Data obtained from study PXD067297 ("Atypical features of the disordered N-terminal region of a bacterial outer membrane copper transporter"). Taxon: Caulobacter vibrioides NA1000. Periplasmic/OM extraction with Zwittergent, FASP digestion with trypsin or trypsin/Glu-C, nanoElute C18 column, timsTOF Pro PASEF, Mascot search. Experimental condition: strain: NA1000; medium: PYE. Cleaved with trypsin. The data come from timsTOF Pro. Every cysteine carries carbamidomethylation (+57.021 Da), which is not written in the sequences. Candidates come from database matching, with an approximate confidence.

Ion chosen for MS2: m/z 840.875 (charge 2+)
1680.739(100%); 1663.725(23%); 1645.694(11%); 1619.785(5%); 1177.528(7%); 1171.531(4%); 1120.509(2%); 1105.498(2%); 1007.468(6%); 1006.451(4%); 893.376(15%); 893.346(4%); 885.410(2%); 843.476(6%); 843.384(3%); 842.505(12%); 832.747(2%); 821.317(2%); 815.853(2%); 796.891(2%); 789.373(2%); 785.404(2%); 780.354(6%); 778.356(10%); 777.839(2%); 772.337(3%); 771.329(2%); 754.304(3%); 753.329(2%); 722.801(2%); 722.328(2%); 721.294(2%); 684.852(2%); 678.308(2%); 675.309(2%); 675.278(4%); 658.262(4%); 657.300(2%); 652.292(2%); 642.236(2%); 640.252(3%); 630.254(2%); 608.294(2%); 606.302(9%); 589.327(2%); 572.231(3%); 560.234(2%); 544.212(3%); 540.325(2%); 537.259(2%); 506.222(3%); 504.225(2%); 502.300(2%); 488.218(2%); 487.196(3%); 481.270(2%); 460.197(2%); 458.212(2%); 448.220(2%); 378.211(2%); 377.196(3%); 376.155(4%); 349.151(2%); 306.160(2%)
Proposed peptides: {"GQGNFGNIDGDSAAAMR": 0.99}
Elemental formula: C67H105N23O26S; Share of listed intensity explained: 52%; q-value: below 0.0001; Source protein: DNA topoisomerase 4 subunit A (parC, O54478); Location: 115-131; Cleavage: one end was not made by the enzyme
Labelled peaks: 306.160 is y2, 377.196 is y3, 487.196 is b5-NH3, 504.225 is b5, 544.212 is b6-NH3, 606.302 is y6, 658.262 is b7-NH3, 675.278 is b7, 771.329 is b8-NH3, 778.356 is y8, 893.376 is y9, 1006.451 is y10, 1120.509 is y11, 1177.528 is y12, 1680.739 is prec